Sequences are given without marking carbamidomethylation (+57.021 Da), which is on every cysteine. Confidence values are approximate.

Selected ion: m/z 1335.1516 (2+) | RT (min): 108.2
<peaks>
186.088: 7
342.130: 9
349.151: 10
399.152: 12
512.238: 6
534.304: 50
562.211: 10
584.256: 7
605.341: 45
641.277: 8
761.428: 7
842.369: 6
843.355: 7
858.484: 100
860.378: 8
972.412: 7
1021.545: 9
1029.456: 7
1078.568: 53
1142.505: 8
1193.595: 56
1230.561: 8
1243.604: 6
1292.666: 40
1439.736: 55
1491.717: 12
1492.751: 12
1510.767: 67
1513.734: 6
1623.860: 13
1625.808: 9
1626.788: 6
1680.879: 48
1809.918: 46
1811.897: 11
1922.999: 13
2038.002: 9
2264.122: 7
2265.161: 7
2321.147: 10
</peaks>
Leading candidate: NAYGPEDIEGLAFVDGYPGVAPYVR
Estimated confidence: firm, 99%
Mods: none | Calculated mass: 2668.2809 Da | Precursor error: +2.9 ppm | Share of listed intensity explained: 88% | Bond coverage: 17 of 24 | Measured neutral mass: 2668.289 Da | Order not shown by the fragments: N1-A2, P5-D7, G19-V20, P22-R25
Peak labels:
858.484: y8
1510.767: y14
1193.595: y11
1439.736: y13
1078.568: y10
534.304: y4
1680.879: y16
1809.918: y17
605.341: y5
1292.666: y12
1922.999: y18
1623.860: y15
1492.751: y14-18
399.152: internal-GPED
2321.147: y22
349.151: b3
1021.545: y9
342.130: internal-PED
641.277: internal-PEDIEG
1230.561: b12
860.378: b8
1142.505: b11-17
2264.122: y21
761.428: y7
843.355: b8-17
584.256: internal-PEDIE
186.088: b2
842.369: b8-18

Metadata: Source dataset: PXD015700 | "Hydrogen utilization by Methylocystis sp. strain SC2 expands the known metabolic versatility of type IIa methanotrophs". The sample was prepared from Methylocystis hydrogenophila. Recorded for this sample: strain: SC2; material: cells. Proteins were cut into peptides with trypsin. Spectrometer: Q Exactive.